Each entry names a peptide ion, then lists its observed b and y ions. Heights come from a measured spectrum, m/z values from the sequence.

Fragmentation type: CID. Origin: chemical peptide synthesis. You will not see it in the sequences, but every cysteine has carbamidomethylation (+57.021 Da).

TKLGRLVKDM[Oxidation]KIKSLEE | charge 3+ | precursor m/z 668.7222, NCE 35
pk 888.008 100 = y15++
pk 277.103 59 = y2
pk 497.268 47 = y8++
pk 864.532 43 = b15++
pk 929.053 43 = b16++
pk 1011.631 31 = b9
pk 896.604 24 = b8
pk 831.466 22 = y14++
pk 605.314 20 = y5
pk 718.398 20 = y6
pk 764.474 20 = b13++
pk 846.493 18 = y7
pk 554.781 16 = y9++
pk 768.509 16 = b7
pk 506.319 14 = b9++
pk 700.426 14 = b12++
pk 993.529 12 = y8
pk 278.682 8 = b5++
pk 643.884 8 = b11++
pk 230.150 6 = b2
pk 448.806 6 = b8++
pk 556.357 6 = b5
pk 579.837 6 = b10++
pk 618.829 6 = y10++
pk 1108.555 6 = y9
pk 343.234 4 = b3
pk 423.750 4 = y7++
pk 807.990 4 = b14++
pk 384.758 2 = b7++
pk 477.219 2 = y4

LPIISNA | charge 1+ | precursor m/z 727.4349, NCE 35
pk 324.228 100 = b3
pk 437.312 91 = b4
pk 524.344 49 = b5
pk 638.387 49 = b6
pk 404.214 41 = y4
pk 614.351 31 = y6
pk 211.144 13 = b2
pk 517.298 9 = y5
pk 291.130 7 = y3

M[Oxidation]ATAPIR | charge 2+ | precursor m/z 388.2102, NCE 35
pk 456.293 100 = y4
pk 557.341 63 = y5
pk 219.080 45 = b2
pk 320.127 35 = b3
pk 175.119 12 = y1
pk 288.203 11 = y2
pk 628.378 5 = y6
pk 228.650 3 = y4++
pk 601.301 3 = b6
pk 488.217 2 = b5
pk 279.174 1 = y5++

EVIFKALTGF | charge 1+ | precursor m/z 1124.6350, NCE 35
pk 902.535 100 = b8
pk 801.487 66 = b7
pk 688.403 51 = b6
pk 783.440 37 = y7
pk 959.556 33 = b9
pk 896.524 12 = y8
pk 636.372 10 = y6
pk 617.366 8 = b5
pk 489.271 7 = b4
pk 342.202 4 = b3
pk 324.155 3 = y3
pk 995.592 3 = y9

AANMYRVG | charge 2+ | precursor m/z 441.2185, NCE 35
pk 494.272 100 = y4
pk 370.181 96 = y6++
pk 739.356 43 = y6
pk 403.703 39 = b7++
pk 625.313 30 = y5
pk 388.165 25 = b4
pk 707.329 24 = b6
pk 257.124 19 = b3
pk 331.209 18 = y3
pk 354.168 13 = b6++
pk 175.108 11 = y2
pk 405.700 11 = y7++
pk 143.081 10 = b2
pk 551.228 7 = b5
pk 313.160 5 = y5++
pk 810.393 1 = y7

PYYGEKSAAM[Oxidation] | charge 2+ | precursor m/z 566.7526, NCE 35
pk 872.382 100 = y8
pk 709.319 49 = y7
pk 261.123 39 = b2
pk 967.452 20 = b9
pk 424.187 17 = b3
pk 523.254 12 = y5
pk 1035.445 11 = y9
pk 610.251 7 = b5
pk 652.297 7 = y6
pk 896.415 6 = b8
pk 237.090 5 = y2
pk 738.346 5 = b6
pk 166.053 4 = y1
pk 262.131 4 = y5++
pk 395.159 4 = y4
pk 481.208 3 = b4
pk 436.695 2 = y8++
pk 484.230 2 = b9++
pk 518.226 2 = y9++
pk 825.378 2 = b7
pk 308.127 1 = y3

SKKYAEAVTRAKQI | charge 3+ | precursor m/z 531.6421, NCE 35
pk 689.396 100 = y12++
pk 667.383 58 = b12++
pk 625.349 41 = y11++
pk 443.777 19 = y8++
pk 216.134 18 = b2
pk 716.441 16 = y6
pk 731.412 16 = b13++
pk 615.394 14 = y5
pk 508.298 10 = y9++
pk 543.817 10 = y10++
pk 603.336 10 = b11++
pk 707.372 9 = b6
pk 507.293 8 = b4
pk 567.817 7 = b10++
pk 439.243 6 = b8++
pk 260.160 5 = y2
pk 815.510 5 = y7
pk 886.547 5 = y8
pk 344.229 4 = b3
pk 778.409 4 = b7
pk 389.708 3 = b7++
pk 408.259 3 = y7++
pk 354.190 2 = b6++
pk 388.255 2 = y3
pk 459.293 2 = y4
pk 489.766 2 = b9++
pk 578.330 2 = b5
pk 877.478 2 = b8
pk 1015.589 2 = y9
pk 358.724 1 = y6++
pk 1086.627 1 = y10

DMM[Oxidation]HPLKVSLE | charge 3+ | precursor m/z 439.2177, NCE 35
pk 535.289 100 = y9++
pk 393.242 74 = y7++
pk 528.254 39 = b9++
pk 584.796 20 = b10++
pk 148.060 19 = y1
pk 785.477 18 = y7
pk 461.771 17 = y8++
pk 531.169 17 = b4
pk 600.809 13 = y10++
pk 261.145 9 = y2
pk 247.075 6 = b2
pk 575.340 5 = y5
pk 484.738 3 = b8++
pk 741.306 3 = b6
pk 348.177 2 = y3
pk 447.245 2 = y4
pk 688.424 2 = y6
pk 266.088 1 = b4++
pk 371.157 1 = b6++

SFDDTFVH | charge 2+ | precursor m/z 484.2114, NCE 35
pk 733.315 100 = y6
pk 235.108 30 = b2
pk 618.288 15 = y5
pk 350.135 10 = b3
pk 503.261 7 = y4
pk 402.214 6 = y3
pk 440.695 5 = y7++
pk 465.162 3 = b4
pk 566.209 3 = b5
pk 156.077 2 = y1
pk 367.161 2 = y6++
pk 255.145 1 = y2

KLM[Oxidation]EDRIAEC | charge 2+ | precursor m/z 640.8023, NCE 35
pk 551.782 100 = b9++
pk 1152.502 40 = y9
pk 520.213 37 = y8++
pk 1039.418 34 = y8
pk 763.340 29 = y6
pk 633.291 27 = b5
pk 973.514 25 = b8
pk 648.313 24 = y5
pk 892.383 22 = y7
pk 487.260 19 = b8++
pk 576.755 19 = y9++
pk 902.476 16 = b7
pk 1102.556 13 = b9
pk 518.264 10 = b4
pk 242.186 8 = b2
pk 379.128 6 = y3
pk 395.200 6 = b6++
pk 789.392 6 = b6
pk 446.695 5 = y7++
pk 308.091 4 = y2
pk 451.742 4 = b7++
pk 389.222 3 = b3
pk 492.212 3 = y4

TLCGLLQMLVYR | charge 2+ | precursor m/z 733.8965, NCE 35
pk 626.831 100 = y10++
pk 437.251 56 = y3
pk 922.518 46 = y7
pk 809.434 42 = y6
pk 1030.542 37 = b9
pk 338.182 34 = y2
pk 1092.623 28 = y9
pk 1129.611 28 = b10
pk 681.375 23 = y5
pk 550.335 21 = y4
pk 1252.654 19 = y10
pk 658.359 13 = b6
pk 917.458 13 = b8
pk 545.275 10 = b5
pk 786.418 9 = b7
pk 1292.674 8 = b11
pk 1035.602 6 = y8
pk 375.170 3 = b3
pk 432.191 2 = b4
pk 683.373 2 = y11++

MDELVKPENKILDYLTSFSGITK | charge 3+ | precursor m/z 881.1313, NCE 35
pk 840.446 100 = y8
pk 763.400 54 = b13++
pk 953.530 54 = y9
pk 739.398 49 = y7
pk 1116.594 49 = y10
pk 963.515 37 = y17++
pk 1231.620 37 = y11
pk 951.998 34 = b16++
pk 588.270 32 = b5
pk 844.932 30 = b14++
pk 1027.562 30 = y18++
pk 1344.705 27 = y12
pk 901.474 25 = b15++
pk 489.201 23 = b4
pk 1198.160 23 = y21++
pk 649.345 22 = b11++
pk 850.467 22 = y15++
pk 652.366 20 = y6
pk 1077.096 17 = y19++
pk 376.117 14 = b3
pk 1112.564 13 = b19++
pk 1248.141 13 = b22++
pk 793.445 12 = y14++
pk 505.298 11 = y5
pk 1141.075 10 = b20++
pk 418.266 9 = y4
pk 705.887 9 = b12++
pk 716.365 9 = b6
pk 942.460 9 = b8
pk 1184.598 8 = b10
pk 995.514 7 = b17++
pk 592.803 6 = b10++
pk 1056.503 6 = b9
pk 1133.638 6 = y20++
pk 1457.789 6 = y13
pk 813.417 5 = b7
pk 1069.048 5 = b18++
pk 1255.673 5 = y22++
pk 1297.682 4 = b11
pk 358.686 3 = b6++
pk 248.160 2 = y2
pk 361.245 2 = y3
pk 471.734 2 = b8++
pk 558.800 2 = y10++
pk 672.856 2 = y12++
pk 729.398 2 = y13++
pk 914.988 2 = y16++
pk 1410.766 2 = b12
pk 247.075 1 = b2
pk 420.727 1 = y8++
pk 477.269 1 = y9++
pk 616.314 1 = y11++